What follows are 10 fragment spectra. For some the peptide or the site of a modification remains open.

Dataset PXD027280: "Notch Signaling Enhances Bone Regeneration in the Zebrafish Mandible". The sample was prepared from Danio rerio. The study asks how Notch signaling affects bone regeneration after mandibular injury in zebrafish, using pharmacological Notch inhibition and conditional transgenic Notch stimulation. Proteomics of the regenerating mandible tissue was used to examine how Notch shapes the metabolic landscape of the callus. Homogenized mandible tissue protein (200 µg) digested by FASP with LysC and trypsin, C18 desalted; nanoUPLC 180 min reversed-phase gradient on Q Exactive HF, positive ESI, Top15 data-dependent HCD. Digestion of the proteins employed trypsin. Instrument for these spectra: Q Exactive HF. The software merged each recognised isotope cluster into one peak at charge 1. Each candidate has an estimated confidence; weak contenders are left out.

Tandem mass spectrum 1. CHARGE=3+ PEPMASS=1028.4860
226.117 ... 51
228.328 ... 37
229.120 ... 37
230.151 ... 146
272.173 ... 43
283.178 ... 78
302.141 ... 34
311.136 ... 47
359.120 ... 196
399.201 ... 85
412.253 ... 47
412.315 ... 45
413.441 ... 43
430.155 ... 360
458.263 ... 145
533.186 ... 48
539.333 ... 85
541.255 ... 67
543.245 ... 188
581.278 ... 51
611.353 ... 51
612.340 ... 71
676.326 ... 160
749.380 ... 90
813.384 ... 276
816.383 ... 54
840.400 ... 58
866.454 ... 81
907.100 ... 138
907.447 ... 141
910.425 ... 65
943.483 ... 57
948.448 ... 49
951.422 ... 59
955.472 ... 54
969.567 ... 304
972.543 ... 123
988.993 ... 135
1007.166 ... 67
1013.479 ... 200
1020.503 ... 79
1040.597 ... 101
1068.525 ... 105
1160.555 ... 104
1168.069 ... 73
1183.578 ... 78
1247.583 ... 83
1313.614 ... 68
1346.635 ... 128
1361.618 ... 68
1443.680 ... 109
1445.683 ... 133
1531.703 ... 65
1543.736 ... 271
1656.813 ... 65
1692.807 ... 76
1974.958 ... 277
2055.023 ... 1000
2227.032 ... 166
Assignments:
ion	m/z
b2	230.151
y2	272.173
b4	458.263
y5	676.326
y6	813.384
y14-NH3^2	816.383
b8-H2O	840.400
b17-NH3^2	910.425
y8	1013.479
b10-H2O	1068.525
y9	1160.555
y10	1247.583
y23^2	1313.614
y11	1361.618
y12-NH3	1445.683
y13-H2O	1531.703
Candidate: TKLDSPTN[+0.9840]LDFSDVSTNSFTVHWM[+15.9949]APR
Estimated confidence: likely, 70%
Alternative assignments: TKLDSPTNLDFSDVSTN[+0.9840]SFTVHWM[+15.9949]APR [unlikely, 15%]
Protein's organism: Danio rerio
Precursor neutral mass: 3082.436 Da

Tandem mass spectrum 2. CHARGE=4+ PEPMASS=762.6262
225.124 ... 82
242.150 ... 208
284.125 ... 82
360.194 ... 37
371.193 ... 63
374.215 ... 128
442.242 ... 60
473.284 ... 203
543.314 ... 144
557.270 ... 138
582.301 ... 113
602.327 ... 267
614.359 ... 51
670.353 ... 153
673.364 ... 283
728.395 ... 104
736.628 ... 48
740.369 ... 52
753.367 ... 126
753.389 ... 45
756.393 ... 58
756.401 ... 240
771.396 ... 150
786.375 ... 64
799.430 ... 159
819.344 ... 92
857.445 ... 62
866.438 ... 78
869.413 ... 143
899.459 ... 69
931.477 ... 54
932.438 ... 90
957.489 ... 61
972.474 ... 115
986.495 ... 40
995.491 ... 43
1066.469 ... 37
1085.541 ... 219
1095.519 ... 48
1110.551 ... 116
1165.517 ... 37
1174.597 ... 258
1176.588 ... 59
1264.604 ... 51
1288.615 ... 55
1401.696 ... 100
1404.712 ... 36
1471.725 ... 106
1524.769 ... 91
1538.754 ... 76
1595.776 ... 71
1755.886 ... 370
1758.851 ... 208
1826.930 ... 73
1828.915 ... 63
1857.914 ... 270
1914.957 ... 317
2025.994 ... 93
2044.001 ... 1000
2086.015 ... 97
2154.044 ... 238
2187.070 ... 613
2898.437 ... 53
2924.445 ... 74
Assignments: nothing assigned
Candidate: none found
Precursor neutral mass: 3046.476 Da

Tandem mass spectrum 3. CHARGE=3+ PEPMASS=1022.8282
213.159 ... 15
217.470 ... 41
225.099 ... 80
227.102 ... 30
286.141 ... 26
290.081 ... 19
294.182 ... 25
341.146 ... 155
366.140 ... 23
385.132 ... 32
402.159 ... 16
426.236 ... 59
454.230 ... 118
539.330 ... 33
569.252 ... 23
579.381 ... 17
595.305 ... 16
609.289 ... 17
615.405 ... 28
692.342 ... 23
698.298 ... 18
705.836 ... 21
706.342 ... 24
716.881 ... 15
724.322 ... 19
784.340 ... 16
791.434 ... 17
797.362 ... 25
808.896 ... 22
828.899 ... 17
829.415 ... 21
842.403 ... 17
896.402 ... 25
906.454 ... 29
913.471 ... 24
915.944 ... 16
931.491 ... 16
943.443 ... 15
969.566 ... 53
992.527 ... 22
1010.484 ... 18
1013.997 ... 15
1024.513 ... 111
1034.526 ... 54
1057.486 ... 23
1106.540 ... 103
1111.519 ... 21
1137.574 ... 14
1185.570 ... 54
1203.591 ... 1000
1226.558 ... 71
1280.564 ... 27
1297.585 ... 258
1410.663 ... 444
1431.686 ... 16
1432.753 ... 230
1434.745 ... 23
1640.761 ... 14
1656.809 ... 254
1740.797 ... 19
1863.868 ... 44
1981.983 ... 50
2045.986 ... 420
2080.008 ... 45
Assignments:
ion	m/z
b2	225.099
int PE	227.102
int PEN	341.146
b3	385.132
int IPEN	454.230
b5	569.252
y5	609.289
b6	698.298
b12^2	705.836
b12^2+i	706.342
y6	724.322
b7	797.362
y15^2	828.899
y8	896.402
y10	1106.540
b9	1111.519
y11-H2O	1185.570
y11	1203.591
b10	1226.558
b11-NH3	1280.564
b11	1297.585
b12	1410.663
y15	1656.809
b16	1863.868
Candidate: SHC[+57.0215]IAEVEK[+57.0215]DAIPENLPPLTADFAEDK
Estimated confidence: likely, 65%
Alternative assignments: SHC[+57.0215]IAEVE[+57.0215]KDAIPENLPPLTADFAEDK [unlikely, 10%]
Positional isomers that this scan does not fully resolve.
Precursor neutral mass: 3065.463 Da

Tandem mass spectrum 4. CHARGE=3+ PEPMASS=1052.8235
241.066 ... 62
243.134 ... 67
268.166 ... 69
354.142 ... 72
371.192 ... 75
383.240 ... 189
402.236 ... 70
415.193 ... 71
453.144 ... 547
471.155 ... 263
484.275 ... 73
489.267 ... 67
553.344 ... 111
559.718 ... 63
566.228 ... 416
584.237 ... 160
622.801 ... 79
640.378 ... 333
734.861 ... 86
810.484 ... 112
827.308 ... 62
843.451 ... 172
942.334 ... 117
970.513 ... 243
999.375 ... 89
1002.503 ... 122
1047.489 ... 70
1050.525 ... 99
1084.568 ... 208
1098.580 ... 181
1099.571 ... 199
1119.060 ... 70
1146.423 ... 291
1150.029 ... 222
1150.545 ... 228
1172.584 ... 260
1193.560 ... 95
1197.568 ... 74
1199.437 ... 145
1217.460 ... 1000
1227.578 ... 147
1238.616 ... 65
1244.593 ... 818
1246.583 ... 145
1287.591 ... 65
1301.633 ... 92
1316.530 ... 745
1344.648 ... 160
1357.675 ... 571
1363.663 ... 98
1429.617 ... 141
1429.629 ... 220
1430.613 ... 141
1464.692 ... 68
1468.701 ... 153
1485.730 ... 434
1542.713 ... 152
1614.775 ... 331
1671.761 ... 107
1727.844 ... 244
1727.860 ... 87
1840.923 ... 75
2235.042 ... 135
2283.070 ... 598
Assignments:
ion	m/z
int LE	243.134
b3	354.142
int LEQ	371.192
y3	383.240
int LLEQ	484.275
y5	553.344
y11^2	622.801
y6	640.378
y13-NH3^2	734.861
y8	810.484
b7	827.308
b8	942.334
y9	970.513
b9	999.375
y10	1084.568
y20-NH3^2	1099.571
b10	1146.423
b11-H2O	1199.437
b11	1217.460
y11-NH3	1227.578
y11	1244.593
b12	1316.530
y12	1357.675
b13	1429.617
b13+i	1430.613
y13-NH3	1468.701
y13	1485.730
b14	1542.713
y14	1614.775
b15	1671.761
y15	1727.860
y16	1840.923
Candidate: DTHNC[+57.0215]AQDGFAVLLEQLC[+57.0215]NC[+57.0215]GISGLHVK
Estimated confidence: likely, 75%
Precursor neutral mass: 3155.449 Da

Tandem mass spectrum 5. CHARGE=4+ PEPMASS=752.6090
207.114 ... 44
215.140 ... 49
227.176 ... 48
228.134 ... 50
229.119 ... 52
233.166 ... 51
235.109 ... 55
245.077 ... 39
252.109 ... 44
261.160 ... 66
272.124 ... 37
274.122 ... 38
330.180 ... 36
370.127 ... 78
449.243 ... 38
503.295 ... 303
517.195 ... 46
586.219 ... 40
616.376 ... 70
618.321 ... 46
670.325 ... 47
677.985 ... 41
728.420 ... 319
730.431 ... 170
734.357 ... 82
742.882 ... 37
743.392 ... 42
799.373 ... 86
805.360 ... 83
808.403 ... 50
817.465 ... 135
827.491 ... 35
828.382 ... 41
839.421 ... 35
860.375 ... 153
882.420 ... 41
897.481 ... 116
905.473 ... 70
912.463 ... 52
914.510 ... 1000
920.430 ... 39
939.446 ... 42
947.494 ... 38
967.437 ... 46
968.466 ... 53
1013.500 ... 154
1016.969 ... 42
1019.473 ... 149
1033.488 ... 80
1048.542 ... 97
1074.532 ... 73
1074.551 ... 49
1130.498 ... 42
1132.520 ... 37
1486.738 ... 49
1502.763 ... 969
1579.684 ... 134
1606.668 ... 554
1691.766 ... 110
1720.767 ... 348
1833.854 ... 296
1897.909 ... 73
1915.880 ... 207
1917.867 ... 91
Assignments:
ion	m/z
b2	252.109
y9-NH3^2	449.243
y5	503.295
y6	616.376
y7	730.431
y8	817.465
b14^2	860.375
y9-NH3	897.481
y9	914.510
b16^2	967.437
y10	1074.532
b19-H2O^2	1130.498
b13	1606.668
b16-H2O	1915.880
Candidate: HNHGFM[+15.9949]WN[-17.0265]EHLGFILTC[+57.0215]PSNLGTGLR
Estimated confidence: unlikely, 30%
Precursor neutral mass: 3006.407 Da

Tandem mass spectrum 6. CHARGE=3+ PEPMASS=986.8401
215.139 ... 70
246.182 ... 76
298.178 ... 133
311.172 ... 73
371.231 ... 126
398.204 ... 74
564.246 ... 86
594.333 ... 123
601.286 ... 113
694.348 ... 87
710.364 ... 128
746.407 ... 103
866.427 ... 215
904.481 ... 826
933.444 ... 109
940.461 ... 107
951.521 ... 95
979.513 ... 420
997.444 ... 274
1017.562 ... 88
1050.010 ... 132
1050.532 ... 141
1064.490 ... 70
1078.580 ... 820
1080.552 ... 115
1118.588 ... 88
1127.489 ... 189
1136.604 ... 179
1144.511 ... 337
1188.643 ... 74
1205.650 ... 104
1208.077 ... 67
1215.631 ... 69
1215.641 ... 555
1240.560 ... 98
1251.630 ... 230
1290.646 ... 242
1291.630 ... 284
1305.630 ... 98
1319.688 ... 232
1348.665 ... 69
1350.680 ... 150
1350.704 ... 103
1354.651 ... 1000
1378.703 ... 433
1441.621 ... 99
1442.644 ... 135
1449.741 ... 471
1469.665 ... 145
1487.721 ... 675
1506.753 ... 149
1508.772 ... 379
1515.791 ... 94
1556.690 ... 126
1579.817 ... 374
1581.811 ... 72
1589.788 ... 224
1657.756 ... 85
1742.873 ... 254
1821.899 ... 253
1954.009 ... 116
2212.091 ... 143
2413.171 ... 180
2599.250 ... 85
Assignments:
ion	m/z
y2	246.182
b7^2	398.204
b8	866.427
y16^2	940.461
a9	951.521
b9	979.513
b19^2	1050.010
b10	1078.580
y9-H2O	1118.588
y9	1136.604
b11	1215.641
y10	1251.630
y11	1350.704
b12	1378.703
b13	1449.741
b14	1506.753
y13	1508.772
y14	1579.817
b15-H2O	1589.788
y15	1742.873
b17	1821.899
b20	2212.091
b22	2413.171
b23	2599.250
Candidate: GRPEAHFALVHYAGTVDYNISNWLVK picked at isotope +1
Estimated confidence: confident, 99%
PTMs: none
Matched intensity: 46%
Precursor neutral mass: 2957.498 Da (M+1 peak)
Residues whose order the peaks leave open: G1-F7, Y18-N19, S21-N22, V25-K26

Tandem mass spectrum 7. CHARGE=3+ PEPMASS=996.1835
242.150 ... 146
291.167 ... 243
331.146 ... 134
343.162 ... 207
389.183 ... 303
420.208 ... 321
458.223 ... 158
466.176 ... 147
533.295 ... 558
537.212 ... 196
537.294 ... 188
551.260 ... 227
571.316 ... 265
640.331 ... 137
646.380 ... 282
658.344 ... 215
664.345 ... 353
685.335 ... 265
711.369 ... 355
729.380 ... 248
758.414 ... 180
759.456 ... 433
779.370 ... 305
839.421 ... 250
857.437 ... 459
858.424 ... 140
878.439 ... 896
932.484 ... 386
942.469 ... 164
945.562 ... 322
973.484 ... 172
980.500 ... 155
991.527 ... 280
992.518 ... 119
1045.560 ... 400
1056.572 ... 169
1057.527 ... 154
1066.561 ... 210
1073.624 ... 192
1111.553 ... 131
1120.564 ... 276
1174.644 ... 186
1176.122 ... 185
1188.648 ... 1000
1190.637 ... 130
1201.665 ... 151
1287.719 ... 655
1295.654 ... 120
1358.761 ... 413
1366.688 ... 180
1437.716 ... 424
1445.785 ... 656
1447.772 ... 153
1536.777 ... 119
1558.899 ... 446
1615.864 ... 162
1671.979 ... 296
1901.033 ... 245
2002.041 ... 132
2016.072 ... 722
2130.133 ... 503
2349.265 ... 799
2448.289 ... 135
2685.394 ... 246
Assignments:
ion	m/z
int LQ	242.150
y3	291.167
int LC[+57.0215]G	331.146
int VDQ	343.162
y4	420.208
b4	458.223
y5	533.295
b5	571.316
b6-H2O	640.331
y6	646.380
b6	658.344
b7-H2O	711.369
b7	729.380
y7	759.456
b8-H2O	839.421
b8	857.437
y9	945.562
y21-H2O^2	1056.572
y10	1073.624
y11	1188.648
y12	1287.719
y13	1358.761
y14	1445.785
y15	1558.899
y20-NH3	2016.072
y21	2130.133
Candidate: N[+0.9840]TLQLSAQPGSLC[+57.0215]GLSAVDQSVLILESGK
Estimated confidence: likely, 75%
Alternative assignments: NTLQ[+0.9840]LSAQPGSLC[+57.0215]GLSAVDQSVLILESGK [unlikely, 20%]
Positional isomers that this scan does not fully resolve.
Precursor neutral mass: 2985.529 Da

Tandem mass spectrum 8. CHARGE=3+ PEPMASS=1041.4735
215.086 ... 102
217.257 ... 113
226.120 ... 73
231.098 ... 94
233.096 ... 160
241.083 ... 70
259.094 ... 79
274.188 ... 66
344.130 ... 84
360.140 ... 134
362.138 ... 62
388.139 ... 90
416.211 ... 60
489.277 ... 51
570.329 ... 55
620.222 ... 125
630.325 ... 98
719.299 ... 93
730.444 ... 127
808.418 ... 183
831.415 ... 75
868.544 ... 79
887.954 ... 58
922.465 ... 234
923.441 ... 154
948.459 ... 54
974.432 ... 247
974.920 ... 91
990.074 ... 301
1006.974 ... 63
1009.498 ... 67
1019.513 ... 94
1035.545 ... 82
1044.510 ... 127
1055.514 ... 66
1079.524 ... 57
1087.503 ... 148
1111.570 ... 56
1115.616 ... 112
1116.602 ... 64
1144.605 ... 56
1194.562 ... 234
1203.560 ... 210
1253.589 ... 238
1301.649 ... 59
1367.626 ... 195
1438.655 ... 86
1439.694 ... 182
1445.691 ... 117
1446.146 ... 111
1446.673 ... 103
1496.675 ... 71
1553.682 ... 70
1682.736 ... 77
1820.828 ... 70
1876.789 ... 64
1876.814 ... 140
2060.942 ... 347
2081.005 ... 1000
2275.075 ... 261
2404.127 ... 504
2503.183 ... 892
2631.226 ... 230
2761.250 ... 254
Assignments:
ion	m/z
b2-H2O	215.086
int TE	231.098
b2	233.096
int EE-H2O	241.083
int EE	259.094
y2	274.188
b3-H2O	344.130
int TEE	360.140
b3	362.138
int EEE	388.139
b5	620.222
b6	719.299
y6	808.418
y7	922.465
y17^2	974.432
y8	1035.545
y19^2	1087.503
y11	1367.626
y12	1438.655
y13	1553.682
y14	1682.736
y16	1876.814
y18	2060.942
y20	2275.075
y21	2404.127
y22	2503.183
y24	2761.250
Candidate: MTEEEVETLLAGHEDAN[+0.9840]GC[+57.0215]INYEELVR
Estimated confidence: possible, 50%
Alternative assignments: MTEEEVETLLAGHEDANGC[+57.0215]IN[+0.9840]YEELVR [unlikely, 35%]
Positional isomers that this scan does not fully resolve.
Precursor neutral mass: 3121.399 Da

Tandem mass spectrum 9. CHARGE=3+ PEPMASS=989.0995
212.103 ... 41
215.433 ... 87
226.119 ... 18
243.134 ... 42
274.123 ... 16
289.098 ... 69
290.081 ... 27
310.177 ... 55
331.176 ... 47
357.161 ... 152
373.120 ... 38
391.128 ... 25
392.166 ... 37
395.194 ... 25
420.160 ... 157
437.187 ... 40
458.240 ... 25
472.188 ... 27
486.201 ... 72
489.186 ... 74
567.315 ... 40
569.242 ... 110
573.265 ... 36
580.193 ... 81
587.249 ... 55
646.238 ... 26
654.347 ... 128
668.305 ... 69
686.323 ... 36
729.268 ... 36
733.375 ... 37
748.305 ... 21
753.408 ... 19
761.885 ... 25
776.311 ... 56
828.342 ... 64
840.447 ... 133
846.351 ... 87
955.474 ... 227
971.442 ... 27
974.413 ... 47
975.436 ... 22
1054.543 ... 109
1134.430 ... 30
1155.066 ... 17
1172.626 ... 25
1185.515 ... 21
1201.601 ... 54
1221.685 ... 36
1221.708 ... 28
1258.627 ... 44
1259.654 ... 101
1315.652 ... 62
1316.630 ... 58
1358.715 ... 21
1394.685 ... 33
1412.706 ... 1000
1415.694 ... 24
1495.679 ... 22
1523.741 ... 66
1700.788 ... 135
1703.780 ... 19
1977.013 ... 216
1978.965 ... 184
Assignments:
ion	m/z
int PGG	212.103
int QP	226.119
int IC[+57.0215]	274.123
int C[+57.0215]Q	289.098
int C[+57.0215]E	290.081
y2	310.177
int C[+57.0215]PV	357.161
int C[+57.0215]ET-H2O	373.120
int C[+57.0215]ET	391.128
a3	392.166
b3	420.160
int YIC[+57.0215]	437.187
int PGGFV	458.240
int PVC[+57.0215]E	486.201
y5	567.315
int PGGFVD	573.265
b4	580.193
int PVC[+57.0215]ET	587.249
y6	654.347
int PVC[+57.0215]ETV	686.323
y7	753.408
y15-H2O^2	761.885
b6	776.311
y8	840.447
y9	955.474
y10	1054.543
y11	1201.601
y12	1258.627
y13	1315.652
y14-H2O	1394.685
y14	1412.706
y15-NH3	1523.741
y16	1700.788
Candidate: C[+39.9949]YIC[+57.0215]PVC[+57.0215]ETVC[+57.0215]QPGGFVDSVSGSIYK
Estimated confidence: likely, 70%
Precursor neutral mass: 2964.277 Da

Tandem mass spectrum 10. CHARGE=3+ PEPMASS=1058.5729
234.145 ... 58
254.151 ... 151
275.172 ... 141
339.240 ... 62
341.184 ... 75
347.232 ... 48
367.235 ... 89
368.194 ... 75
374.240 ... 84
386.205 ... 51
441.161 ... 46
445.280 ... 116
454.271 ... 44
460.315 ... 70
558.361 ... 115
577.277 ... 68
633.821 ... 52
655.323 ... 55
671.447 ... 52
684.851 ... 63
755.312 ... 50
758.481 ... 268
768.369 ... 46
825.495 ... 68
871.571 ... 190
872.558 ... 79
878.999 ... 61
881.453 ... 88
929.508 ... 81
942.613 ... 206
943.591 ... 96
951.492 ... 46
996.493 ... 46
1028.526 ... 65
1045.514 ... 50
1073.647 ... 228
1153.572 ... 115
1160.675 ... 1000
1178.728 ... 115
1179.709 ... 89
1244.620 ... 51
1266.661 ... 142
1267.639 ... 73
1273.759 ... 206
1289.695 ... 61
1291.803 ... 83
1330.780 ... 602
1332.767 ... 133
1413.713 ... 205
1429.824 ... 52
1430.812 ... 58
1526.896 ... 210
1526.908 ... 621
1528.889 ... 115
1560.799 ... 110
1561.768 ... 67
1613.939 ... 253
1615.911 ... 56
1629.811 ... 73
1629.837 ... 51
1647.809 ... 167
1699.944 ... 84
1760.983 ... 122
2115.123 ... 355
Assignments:
ion	m/z
b3-H2O	254.151
y3	275.172
int SPVG	341.184
int PVGI	367.235
b4-H2O	368.194
y4	374.240
b4	386.205
y5	445.280
int PVGIS	454.271
y6	558.361
b11^2	577.277
b12^2	633.821
y7	671.447
y8	758.481
y9	871.571
y10	942.613
y11	1073.647
b11	1153.572
y12	1160.675
b12	1266.661
y13	1273.759
y14	1330.780
b13	1413.713
y15	1429.824
y16	1526.896
b14	1560.799
y17	1613.939
b15-H2O	1629.811
b15	1647.809
y18	1760.983
Candidate: LASNPDAQGK[+57.0215]NIFFSPVGISMALSLLAVGAK
Estimated confidence: possible, 55%
Alternative assignments: LASNPD[+57.0215]AQGKNIFFSPVGISMALSLLAVGAK [unlikely, 15%]
Positional isomers that this scan does not fully resolve.
Precursor neutral mass: 3172.697 Da